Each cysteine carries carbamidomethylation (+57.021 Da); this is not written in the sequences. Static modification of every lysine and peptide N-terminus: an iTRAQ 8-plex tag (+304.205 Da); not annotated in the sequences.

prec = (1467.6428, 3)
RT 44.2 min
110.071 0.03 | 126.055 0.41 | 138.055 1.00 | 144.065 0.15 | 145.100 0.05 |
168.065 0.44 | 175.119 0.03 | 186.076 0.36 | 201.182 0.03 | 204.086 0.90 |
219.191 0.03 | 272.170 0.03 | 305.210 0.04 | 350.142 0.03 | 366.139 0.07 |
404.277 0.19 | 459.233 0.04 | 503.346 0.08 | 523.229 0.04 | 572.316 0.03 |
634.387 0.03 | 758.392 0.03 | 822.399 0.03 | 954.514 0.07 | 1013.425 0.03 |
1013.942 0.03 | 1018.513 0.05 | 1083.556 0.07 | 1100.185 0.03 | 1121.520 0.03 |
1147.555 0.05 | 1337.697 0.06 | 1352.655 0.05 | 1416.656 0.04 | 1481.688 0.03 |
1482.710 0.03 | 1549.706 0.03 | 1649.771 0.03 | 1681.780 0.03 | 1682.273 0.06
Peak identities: none made
Match: no confident match

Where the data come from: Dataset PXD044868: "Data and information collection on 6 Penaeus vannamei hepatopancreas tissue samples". Organism: Penaeus vannamei. Sample conditions: material: hepatopancreas; treatment: white spot syndrome virus infection; time: 12 h post infection. For digestion, trypsin was used. What were the spectra measured on? Q Exactive HF.